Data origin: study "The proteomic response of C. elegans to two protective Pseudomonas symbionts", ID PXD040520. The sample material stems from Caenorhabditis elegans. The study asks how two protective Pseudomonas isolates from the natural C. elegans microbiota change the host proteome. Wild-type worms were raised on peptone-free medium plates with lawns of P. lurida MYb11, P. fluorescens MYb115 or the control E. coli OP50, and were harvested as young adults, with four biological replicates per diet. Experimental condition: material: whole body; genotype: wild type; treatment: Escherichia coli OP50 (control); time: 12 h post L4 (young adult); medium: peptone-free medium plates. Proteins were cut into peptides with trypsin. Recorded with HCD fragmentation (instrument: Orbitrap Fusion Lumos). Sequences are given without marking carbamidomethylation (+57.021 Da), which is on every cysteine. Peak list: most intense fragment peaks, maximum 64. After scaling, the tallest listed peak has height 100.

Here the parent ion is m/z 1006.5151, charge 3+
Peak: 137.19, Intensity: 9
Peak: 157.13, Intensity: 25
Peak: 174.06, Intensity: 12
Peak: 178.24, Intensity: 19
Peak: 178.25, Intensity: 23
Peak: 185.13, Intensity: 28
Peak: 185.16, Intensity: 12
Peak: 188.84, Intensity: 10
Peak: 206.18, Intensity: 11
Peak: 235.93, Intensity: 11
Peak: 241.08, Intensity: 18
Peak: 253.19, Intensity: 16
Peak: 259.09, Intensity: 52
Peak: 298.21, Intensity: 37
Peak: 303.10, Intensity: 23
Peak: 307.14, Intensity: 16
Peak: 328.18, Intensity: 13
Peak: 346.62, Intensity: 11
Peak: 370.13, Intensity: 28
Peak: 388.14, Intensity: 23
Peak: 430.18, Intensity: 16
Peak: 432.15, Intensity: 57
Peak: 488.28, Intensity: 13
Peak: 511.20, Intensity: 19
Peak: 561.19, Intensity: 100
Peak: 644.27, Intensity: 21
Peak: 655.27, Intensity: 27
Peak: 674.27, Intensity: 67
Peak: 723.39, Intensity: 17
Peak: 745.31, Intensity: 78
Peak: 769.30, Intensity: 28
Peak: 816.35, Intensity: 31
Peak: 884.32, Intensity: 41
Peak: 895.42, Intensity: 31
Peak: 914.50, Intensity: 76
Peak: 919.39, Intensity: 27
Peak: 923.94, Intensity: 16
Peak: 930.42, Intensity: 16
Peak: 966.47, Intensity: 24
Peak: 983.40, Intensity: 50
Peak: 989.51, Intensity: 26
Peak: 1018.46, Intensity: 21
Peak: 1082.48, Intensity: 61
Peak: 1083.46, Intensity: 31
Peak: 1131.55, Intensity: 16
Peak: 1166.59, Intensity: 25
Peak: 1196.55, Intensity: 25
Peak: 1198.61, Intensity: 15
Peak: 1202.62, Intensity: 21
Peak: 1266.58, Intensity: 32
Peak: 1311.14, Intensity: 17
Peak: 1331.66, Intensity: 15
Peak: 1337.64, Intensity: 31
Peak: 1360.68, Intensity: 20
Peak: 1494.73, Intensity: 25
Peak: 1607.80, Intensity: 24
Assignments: 488.28 (y4), 914.50 (y8), 1202.62 (y10 +CK), 1331.66 (y11 +E), 1494.73 (y12 +Y), 1607.80 (y13 +L), 989.51 (y16(2+) +IEQ), 1311.14 (y21(2+)), 1360.68 (y22(2+) +V), 185.13 (b2 +AL), 298.21 (b3 +I), 157.13 (a2)
First choice: ALIVDVDQWIEQLYECKPLSENQVK, probability 90%
Modifications: only the fixed ones; Molecular formula: C135H213N33O43S; Monoisotopic mass: 3016.5216 Da; Matched intensity: 21%; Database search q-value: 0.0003; Protein: Serine/threonine-protein phosphatase 2A catalytic subunit (let-92, G5EGK8); Species: Caenorhabditis elegans; Observed mass: 3016.523 Da; Order taken from the database: A1-L2, D5-W9, I10-Q12, C16-K17, P18-E21, N22-K25